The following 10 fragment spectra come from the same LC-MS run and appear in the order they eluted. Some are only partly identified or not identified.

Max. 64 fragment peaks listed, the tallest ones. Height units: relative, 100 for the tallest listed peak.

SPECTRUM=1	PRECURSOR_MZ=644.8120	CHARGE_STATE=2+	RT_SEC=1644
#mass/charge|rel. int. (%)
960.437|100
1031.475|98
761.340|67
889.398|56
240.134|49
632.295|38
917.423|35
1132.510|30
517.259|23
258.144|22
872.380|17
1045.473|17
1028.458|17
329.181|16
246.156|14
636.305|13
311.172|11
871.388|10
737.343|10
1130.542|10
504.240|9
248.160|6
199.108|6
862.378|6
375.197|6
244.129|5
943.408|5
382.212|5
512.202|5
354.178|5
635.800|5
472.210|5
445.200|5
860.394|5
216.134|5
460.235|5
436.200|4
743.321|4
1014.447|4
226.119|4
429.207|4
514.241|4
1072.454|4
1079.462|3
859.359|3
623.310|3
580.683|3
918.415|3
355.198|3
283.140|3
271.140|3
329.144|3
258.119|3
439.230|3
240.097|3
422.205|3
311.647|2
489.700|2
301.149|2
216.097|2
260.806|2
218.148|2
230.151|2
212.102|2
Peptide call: ASVAAQQ[Deamidated]QEEAR
Match probability: 0.98
Close rivals: none close
Theoretical neutral mass: 1287.6055 Da
Error: +3.1 ppm
Bonds covered: 9 of 11
Protein: E3 ubiquitin-protein ligase ZNF598 (ZNF598, Q86UK7)
Location: 351-362
Peak identities: 246.156 is y2, 375.197 is y3, 504.240 is y4, 632.295 is y5, 761.340 is y6, 889.398 is y7, 445.200 is y7^2, 960.437 is y8, 1031.475 is y9, 1130.542 is y10, 258.144 is b3, 329.181 is b4, 871.388 is y7-18, 872.380 is y7-17, 436.200 is y7-18^2, 943.408 is y8-17, 472.210 is y8-17^2, 1014.447 is y9-17, 240.134 is b3-18, 311.172 is b4-18, 230.151 is a3, 635.800 is prec-18^2, 271.140 is int AAQ, 329.144 is int AQQ[Deamidated]

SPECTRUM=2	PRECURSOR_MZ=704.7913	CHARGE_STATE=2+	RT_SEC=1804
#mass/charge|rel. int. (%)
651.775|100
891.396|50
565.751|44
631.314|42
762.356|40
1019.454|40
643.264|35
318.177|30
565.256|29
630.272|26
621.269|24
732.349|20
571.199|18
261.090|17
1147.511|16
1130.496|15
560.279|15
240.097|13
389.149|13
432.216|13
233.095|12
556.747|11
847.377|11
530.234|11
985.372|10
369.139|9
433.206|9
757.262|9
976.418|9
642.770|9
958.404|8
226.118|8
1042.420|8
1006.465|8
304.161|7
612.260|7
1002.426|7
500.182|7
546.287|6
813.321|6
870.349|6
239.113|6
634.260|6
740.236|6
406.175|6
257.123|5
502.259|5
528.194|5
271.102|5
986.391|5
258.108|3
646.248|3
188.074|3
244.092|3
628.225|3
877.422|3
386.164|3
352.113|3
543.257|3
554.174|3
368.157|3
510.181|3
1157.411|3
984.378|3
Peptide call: MEQQEMAQQER picked at isotope +1
Match probability: 0.90
Close rivals: none close
Theoretical neutral mass: 1406.5918 Da
Bonds covered: 8 of 10
Protein: Ribosomal RNA processing protein 36 homolog (RRP36, Q96EU6)
Location: 175-185
Peak identities: 304.161 is y2, 432.216 is y3, 560.279 is y4, 631.314 is y5, 762.356 is y6, 891.396 is y7, 1019.454 is y8, 1147.511 is y9, 261.090 is b2, 389.149 is b3, 646.248 is b5, 543.257 is y4-17, 1002.426 is y8-17, 1130.496 is y9-17, 565.256 is y9-18^2, 565.751 is y9-17^2, 630.272 is y10-17^2, 500.182 is b4-17, 233.095 is a2, 240.097 is int EQ-18, 257.123 is int QQ, 258.108 is int EQ, 368.157 is int EQQ-18, 386.164 is int EQQ

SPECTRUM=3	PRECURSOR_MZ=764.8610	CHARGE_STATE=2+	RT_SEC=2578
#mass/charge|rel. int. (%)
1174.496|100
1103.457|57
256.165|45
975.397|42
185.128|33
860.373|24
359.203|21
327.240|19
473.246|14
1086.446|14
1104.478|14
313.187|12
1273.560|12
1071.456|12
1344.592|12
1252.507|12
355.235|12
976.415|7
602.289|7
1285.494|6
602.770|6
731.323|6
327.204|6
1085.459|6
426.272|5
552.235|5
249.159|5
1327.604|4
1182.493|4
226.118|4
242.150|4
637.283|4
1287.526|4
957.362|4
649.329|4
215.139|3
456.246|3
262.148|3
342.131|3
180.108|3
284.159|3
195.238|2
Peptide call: LAAVAQDEEENPSR
Match probability: 0.99
Close rivals: none close
Theoretical neutral mass: 1527.7165 Da
Error: -5.9 ppm
Bonds covered: 11 of 13
Protein: RANBP2-like and GRIP domain-containing protein 8 (RGPD8, O14715)
Location: 1749-1762
Peak identities: 262.148 is y2, 359.203 is y3, 473.246 is y4, 602.289 is y5, 731.323 is y6, 860.373 is y7, 975.397 is y8, 1103.457 is y9, 552.235 is y9^2, 1174.496 is y10, 1273.560 is y11, 637.283 is y11^2, 1344.592 is y12, 185.128 is b2, 256.165 is b3, 355.235 is b4, 426.272 is b5, 1085.459 is y9-18, 1086.446 is y9-17, 327.240 is a4, 242.150 is int AAV, 313.187 is int AAVA

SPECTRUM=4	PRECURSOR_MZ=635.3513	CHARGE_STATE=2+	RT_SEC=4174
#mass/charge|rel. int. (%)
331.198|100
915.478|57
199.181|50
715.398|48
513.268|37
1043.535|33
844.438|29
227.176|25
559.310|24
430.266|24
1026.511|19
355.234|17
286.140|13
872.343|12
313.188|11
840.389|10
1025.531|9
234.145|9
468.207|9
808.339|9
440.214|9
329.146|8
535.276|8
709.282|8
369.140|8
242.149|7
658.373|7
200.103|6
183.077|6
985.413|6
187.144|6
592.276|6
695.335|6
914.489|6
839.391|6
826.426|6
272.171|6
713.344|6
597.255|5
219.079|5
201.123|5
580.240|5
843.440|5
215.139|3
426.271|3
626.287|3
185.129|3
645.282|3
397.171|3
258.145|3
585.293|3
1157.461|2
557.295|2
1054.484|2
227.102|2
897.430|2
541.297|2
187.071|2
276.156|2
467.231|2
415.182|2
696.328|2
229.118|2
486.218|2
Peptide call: LLQAQ[Deamidated]GVEVPSK
Match probability: 0.90
Close rivals: none close
Theoretical neutral mass: 1268.6976 Da
Error: -7.5 ppm
Bonds covered: 9 of 11
Protein: Eukaryotic translation initiation factor 5B (EIF5B, O60841)
Location: 425-436
Peak identities: 234.145 is y2, 331.198 is y3, 430.266 is y4, 559.310 is y5, 658.373 is y6, 715.398 is y7, 844.438 is y8, 915.478 is y9, 1043.535 is y10, 227.176 is b2, 355.234 is b3, 426.271 is b4, 313.188 is y3-18, 541.297 is y5-18, 826.426 is y8-18, 1025.531 is y10-18, 1026.511 is y10-17, 513.268 is y10-18^2, 199.181 is a2, 187.071 is int Q[Deamidated]G, 200.103 is int QA, 201.123 is int VE-28, 229.118 is int VE, 242.149 is int LQ, 286.140 is int Q[Deamidated]GV, 329.146 is int QAQ[Deamidated], 415.182 is int Q[Deamidated]GVE

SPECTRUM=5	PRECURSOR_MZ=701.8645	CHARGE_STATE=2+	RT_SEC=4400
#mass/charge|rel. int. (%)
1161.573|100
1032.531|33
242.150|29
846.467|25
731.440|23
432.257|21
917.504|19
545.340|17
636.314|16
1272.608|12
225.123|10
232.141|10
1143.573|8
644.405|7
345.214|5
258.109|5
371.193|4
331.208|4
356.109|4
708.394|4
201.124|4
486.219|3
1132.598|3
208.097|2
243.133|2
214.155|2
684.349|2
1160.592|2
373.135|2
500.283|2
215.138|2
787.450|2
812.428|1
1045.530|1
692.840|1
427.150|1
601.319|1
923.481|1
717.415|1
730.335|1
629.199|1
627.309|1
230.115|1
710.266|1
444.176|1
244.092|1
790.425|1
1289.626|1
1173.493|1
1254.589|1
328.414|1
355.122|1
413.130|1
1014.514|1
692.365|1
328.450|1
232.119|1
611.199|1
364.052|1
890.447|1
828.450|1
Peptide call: IQQ[Deamidated]DADSVITVGR
Match probability: 0.99
Close rivals: none close
Theoretical neutral mass: 1401.7100 Da
Error: +3.2 ppm
Bonds covered: 11 of 12
Protein: Golgi resident protein GCP60 (ACBD3, Q9H3P7)
Location: 387-399
Peak identities: 232.141 is y2, 331.208 is y3, 432.257 is y4, 545.340 is y5, 644.405 is y6, 731.440 is y7, 846.467 is y8, 917.504 is y9, 1032.531 is y10, 1161.573 is y11, 1289.626 is y12, 242.150 is b2, 371.193 is b3, 486.219 is b4, 828.450 is y8-18, 1014.514 is y10-18, 1272.608 is y12-17, 636.314 is y12-18^2, 225.123 is b2-17, 214.155 is a2, 201.124 is int TV, 215.138 is int IT, 230.115 is int QQ[Deamidated]-28, 258.109 is int QQ[Deamidated], 373.135 is int QQ[Deamidated]D

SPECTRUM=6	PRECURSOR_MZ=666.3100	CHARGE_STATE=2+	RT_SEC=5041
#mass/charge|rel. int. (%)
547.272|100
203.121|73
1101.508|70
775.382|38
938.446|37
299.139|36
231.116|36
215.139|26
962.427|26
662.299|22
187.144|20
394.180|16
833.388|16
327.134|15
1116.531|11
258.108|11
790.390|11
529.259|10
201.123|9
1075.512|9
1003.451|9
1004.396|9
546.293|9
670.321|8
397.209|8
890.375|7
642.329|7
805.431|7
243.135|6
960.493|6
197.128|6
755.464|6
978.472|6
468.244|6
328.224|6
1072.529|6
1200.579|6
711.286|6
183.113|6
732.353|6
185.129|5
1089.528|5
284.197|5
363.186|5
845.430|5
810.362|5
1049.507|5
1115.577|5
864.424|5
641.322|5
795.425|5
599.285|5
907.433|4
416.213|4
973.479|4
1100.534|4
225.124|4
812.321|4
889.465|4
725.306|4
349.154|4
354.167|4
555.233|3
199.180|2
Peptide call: MVYYLDPSSQ[Deamidated]K
Match probability: 0.99
Close rivals: none close
Theoretical neutral mass: 1330.6115 Da
Error: -4.5 ppm
Bonds covered: 7 of 10
Protein: N-alpha-acetyltransferase 15, NatA auxiliary subunit (NAA15, Q9BXJ9)
Location: 771-781
Peak identities: 363.186 is y3, 547.272 is y5, 662.299 is y6, 775.382 is y7, 938.446 is y8, 1101.508 is y9, 1200.579 is y10, 231.116 is b2, 394.180 is b3, 670.321 is b5, 529.259 is y5-18, 203.121 is a2, 642.329 is a5, 299.139 is int YY-28, 327.134 is int YY

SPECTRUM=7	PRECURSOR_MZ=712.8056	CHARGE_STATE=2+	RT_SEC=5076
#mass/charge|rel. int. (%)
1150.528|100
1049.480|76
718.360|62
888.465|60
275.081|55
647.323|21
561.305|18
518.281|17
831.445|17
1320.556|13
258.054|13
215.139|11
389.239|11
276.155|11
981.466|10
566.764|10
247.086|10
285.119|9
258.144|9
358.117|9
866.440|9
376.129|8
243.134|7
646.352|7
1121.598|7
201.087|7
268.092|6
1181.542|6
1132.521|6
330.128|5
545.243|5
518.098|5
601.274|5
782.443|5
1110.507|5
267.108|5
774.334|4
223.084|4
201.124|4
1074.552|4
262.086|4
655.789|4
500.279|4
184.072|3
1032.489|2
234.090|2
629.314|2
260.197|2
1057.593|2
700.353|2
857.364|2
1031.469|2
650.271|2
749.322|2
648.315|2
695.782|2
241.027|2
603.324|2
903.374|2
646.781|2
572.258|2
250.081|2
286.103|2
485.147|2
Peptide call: NC[Carbamidomethyl]TC[Carbamidomethyl]GLAEELEK picked at isotope +1
Match probability: 0.90
Close rivals: none close
Theoretical neutral mass: 1422.6119 Da
Bonds covered: 9 of 11
Protein: Anamorsin (CIAPIN1, Q6FI81)
Location: 248-259
Peak identities: 276.155 is y2, 389.239 is y3, 518.281 is y4, 647.323 is y5, 718.360 is y6, 831.445 is y7, 888.465 is y8, 275.081 is b2, 376.129 is b3, 258.144 is y2-18, 629.314 is y5-18, 700.353 is y6-18, 1031.469 is y9-17, 1132.521 is y10-17, 566.764 is y10-17^2, 646.781 is y11-17^2, 258.054 is b2-17, 358.117 is b3-18, 247.086 is a2, 201.087 is int AE, 215.139 is int EL-28, 234.090 is int C[Carbamidomethyl]T-28, 243.134 is int EL, 262.086 is int C[Carbamidomethyl]T, 330.128 is int AEE

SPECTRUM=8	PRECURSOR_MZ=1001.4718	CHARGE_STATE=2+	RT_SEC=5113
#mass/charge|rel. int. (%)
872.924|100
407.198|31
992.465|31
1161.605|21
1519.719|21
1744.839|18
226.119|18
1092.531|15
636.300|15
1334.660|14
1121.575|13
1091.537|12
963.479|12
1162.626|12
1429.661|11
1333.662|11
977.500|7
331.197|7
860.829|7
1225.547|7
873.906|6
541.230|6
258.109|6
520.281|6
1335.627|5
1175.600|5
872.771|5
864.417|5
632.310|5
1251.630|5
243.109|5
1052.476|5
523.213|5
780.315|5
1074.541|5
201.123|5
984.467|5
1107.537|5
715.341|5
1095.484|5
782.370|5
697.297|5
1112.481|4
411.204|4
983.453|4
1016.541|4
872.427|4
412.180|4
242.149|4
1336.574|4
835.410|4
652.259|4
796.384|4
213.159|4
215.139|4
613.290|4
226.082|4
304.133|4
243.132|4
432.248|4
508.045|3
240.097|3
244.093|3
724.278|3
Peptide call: QEPQGQ[Deamidated]EIQSENLIMEK
Match probability: 0.80
Close rivals: QEPQ[Deamidated]GQEIQSENLIMEK, 0.05; something else, 0.15
The fragments leave the site open.
Protein: Angiomotin (AMOT, Q4VCS5)
Location: 78-94
Peak identities for the leading candidate: 407.198 is y3, 520.281 is y4, 963.479 is y8, 1091.537 is y9, 1333.662 is y11, 1519.719 is y13, 1744.839 is y15, 872.924 is y15^2, 258.109 is b2, 864.417 is y15-17^2, 240.097 is b2-18, 523.213 is b5-17, 652.259 is b6-17, 780.315 is b7-18, 992.465 is prec-18^2, 215.139 is int EI-28, 226.082 is int EN-18, 226.119 is int PQ, 242.149 is int IQ, 243.132 is int EI, 244.093 is int EN, 412.180 is int EPQG, 1334.660 is y11 13C

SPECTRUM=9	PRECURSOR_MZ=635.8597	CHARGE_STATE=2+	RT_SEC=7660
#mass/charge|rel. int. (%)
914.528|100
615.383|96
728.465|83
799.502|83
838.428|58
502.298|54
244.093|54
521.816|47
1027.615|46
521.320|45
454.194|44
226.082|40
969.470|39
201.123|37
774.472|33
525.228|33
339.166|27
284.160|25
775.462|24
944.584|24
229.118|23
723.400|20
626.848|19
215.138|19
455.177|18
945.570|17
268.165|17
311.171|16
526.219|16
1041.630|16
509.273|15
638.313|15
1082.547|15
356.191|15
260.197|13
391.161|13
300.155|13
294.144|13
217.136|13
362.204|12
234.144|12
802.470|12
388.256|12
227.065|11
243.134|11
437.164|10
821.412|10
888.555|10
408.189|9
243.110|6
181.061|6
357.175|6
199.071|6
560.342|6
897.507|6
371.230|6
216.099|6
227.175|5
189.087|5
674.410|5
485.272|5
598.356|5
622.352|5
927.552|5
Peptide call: Q[Deamidated]NLDALLNQLK
Match probability: 0.60
Close rivals: QN[Deamidated]LDALLNQLK, 0.35
The fragments leave the site open.
Protein: Cytoplasmic dynein 1 heavy chain 1 (DYNC1H1, Q14204)
Location: 1361-1371
Peak identities for the leading candidate: 260.197 is y2, 388.256 is y3, 502.298 is y4, 615.383 is y5, 728.465 is y6, 799.502 is y7, 914.528 is y8, 1027.615 is y9, 244.093 is b2, 357.175 is b3, 371.230 is y3-17, 485.272 is y4-17, 598.356 is y5-17, 897.507 is y8-17, 226.082 is b2-18, 227.065 is b2-17, 339.166 is b3-18, 454.194 is b4-18, 455.177 is b4-17, 525.228 is b5-18, 526.219 is b5-17, 638.313 is b6-18, 216.099 is a2, 626.848 is prec-18^2, 201.123 is int LD-28, 227.175 is int LL, 229.118 is int LD, 243.110 is int NQ, 300.155 is int LDA, 356.191 is int LNQ

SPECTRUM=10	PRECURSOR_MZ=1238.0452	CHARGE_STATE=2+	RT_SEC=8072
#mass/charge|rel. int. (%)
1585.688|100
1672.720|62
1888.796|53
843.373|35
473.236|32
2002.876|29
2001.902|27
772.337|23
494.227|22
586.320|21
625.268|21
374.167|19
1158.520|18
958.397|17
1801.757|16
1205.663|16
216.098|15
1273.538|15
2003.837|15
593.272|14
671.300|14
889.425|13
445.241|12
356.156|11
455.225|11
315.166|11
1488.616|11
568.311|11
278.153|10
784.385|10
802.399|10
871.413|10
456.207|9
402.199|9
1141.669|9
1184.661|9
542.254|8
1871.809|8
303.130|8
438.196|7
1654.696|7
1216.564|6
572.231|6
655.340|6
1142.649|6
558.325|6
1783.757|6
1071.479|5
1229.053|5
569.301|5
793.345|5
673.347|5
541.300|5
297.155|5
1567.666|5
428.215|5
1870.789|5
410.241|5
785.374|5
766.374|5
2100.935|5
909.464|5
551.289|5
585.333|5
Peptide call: ASSQVLSESPSQDSLDAFMSEMK picked at isotope +1
Match probability: 0.90
Close rivals: none close
Theoretical neutral mass: 2473.0989 Da
Bonds covered: 16 of 22
Protein: Kanadaptin (SLC4A1AP, Q9BWU0)
Location: 468-490
Peak identities: 278.153 is y2, 494.227 is y4, 625.268 is y5, 772.337 is y6, 843.373 is y7, 958.397 is y8, 1071.479 is y9, 1158.520 is y10, 1273.538 is y11, 1488.616 is y13, 1585.688 is y14, 793.345 is y14^2, 1672.720 is y15, 1801.757 is y16, 1888.796 is y17, 2100.935 is y19, 374.167 is b4, 473.236 is b5, 586.320 is b6, 673.347 is b7, 802.399 is b8, 889.425 is b9, 1567.666 is y14-18, 1654.696 is y15-18, 1783.757 is y16-18, 1870.789 is y17-18, 356.156 is b4-18, 455.225 is b5-18, 456.207 is b5-17, 568.311 is b6-18, 655.340 is b7-18, 784.385 is b8-18, 785.374 is b8-17, 871.413 is b9-18, 445.241 is a5, 558.325 is a6, 1229.053 is prec-17^2, 216.098 is int SQ, 297.155 is int SQV-18, 303.130 is int SSQ, 315.166 is int SQV, 402.199 is int SSQV

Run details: In terms of species, the sample is from Homo sapiens. Recorded for this sample: run type: fraction series; material: cell lysate tryptic digest; method: 2D SCX-RP UHPLC-MS/MS, long gradients; fraction: SCX 10 mM salt step. Proteins were cut into peptides with trypsin. Ion dissociation was performed by HCD.